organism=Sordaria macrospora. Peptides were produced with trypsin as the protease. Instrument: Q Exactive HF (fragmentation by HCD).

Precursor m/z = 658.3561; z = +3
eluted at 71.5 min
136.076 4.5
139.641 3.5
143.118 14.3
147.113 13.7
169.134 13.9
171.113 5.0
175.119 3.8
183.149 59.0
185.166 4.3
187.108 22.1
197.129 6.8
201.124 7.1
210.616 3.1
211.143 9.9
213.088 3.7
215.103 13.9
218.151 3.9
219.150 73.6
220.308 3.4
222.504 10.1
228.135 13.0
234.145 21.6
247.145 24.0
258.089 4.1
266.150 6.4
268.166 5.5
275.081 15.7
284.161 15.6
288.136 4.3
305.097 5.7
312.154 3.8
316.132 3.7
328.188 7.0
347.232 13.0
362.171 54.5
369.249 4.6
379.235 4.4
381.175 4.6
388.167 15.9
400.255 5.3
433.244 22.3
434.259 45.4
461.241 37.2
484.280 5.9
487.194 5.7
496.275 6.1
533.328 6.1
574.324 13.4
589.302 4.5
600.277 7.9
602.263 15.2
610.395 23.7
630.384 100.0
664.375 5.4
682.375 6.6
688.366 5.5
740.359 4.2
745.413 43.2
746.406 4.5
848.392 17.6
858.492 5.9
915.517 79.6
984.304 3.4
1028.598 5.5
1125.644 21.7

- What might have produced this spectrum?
  1. FVDVINC[Carbamidomethyl]PIGIDPVSLSK (prob. 0.99)

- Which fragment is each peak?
  147.113 is y1+ | 234.145 is y2+ | 347.232 is y3+ | 434.259 is y4+ | 533.328 is y5+ | 630.384 is y6+ | 745.413 is y7+ | 858.492 is y8+ | 915.517 is y9+ | 1028.598 is y10+ | 1125.644 is y11+ | 247.145 is b2+ | 362.171 is b3+ | 461.241 is b4+ | 574.324 is b5+ | 688.366 is b6+ | 848.392 is b7+ | 219.150 is a2+ | 433.244 is a4+ | 143.118 is IG-CO internal | 169.134 is PV-CO internal | 171.113 is IG internal | 183.149 is PI-CO internal | 187.108 is VS internal | 197.129 is PV internal | 201.124 is SL internal | 211.143 is PI internal | 213.088 is DP internal | 215.103 is VD internal | 228.135 is IN internal | 258.089 is C[Carbamidomethyl]P internal | 266.150 is PVS-H2O internal | 268.166 is PIG internal | 275.081 is NC[Carbamidomethyl] internal | 284.161 is PVS internal | 312.154 is DPV internal | 328.188 is DVI internal | 388.167 is INC[Carbamidomethyl] internal | 484.280 is PVSLS internal | 496.275 is PIGID internal

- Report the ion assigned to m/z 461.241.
  For m/z 461.241, the assignment is b4+: the first 4 residues (FVDV), charge 1+.

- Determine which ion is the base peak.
  m/z: 630.384 | Ion: y6+ | Description: the last 6 residues (PVSLSK), charge 1+